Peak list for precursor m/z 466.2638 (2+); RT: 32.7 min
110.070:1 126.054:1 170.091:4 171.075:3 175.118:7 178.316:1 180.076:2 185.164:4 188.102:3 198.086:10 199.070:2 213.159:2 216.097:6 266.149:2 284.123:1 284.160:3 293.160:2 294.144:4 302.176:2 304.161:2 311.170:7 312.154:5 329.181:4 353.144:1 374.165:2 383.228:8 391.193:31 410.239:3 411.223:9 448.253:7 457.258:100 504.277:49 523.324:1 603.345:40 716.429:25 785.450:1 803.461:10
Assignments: y(1) at 175.118 | y(2) at 304.161 | y(3) at 391.193 | y(4) at 504.277 | y(5) at 603.345 | y(5)^2 at 302.176 | y(6) at 716.429 | y(7) at 803.461 | b(2) at 216.097 | b(3) at 329.181 | y(3)-NH3 at 374.165 | y(7)-H2O at 785.450 | b(2)-H2O at 198.086 | b(2)-NH3 at 199.070 | b(3)-H2O at 311.170 | b(3)-NH3 at 312.154 | b(4)-H2O at 410.239 | b(4)-NH3 at 411.223 | b(5)-H2O at 523.324 | a(2) at 188.102 | parent-H2O^2 at 457.258 | internal IV-CO at 185.164 | internal IV at 213.159
Rank 1: QSIVISER
Estimated probability: 99%
Chemical formula: C39H70N12O14 | Calculated monoisotopic mass: 930.5134 Da | Precursor error: -0.4 ppm | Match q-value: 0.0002 | Precursor neutral mass: 930.513 Da | Residues the ladder does not order: none

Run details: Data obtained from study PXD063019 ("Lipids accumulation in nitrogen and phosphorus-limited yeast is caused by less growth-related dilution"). Species in the dataset: Yarrowia lipolytica and Rhodotorula toruloides. The sample: strain: IFO0880; material: cells; method: label-free data-dependent acquisition, Orbitrap Fusion Lumos. The enzyme used for digestion was trypsin. Method used for fragmentation: HCD.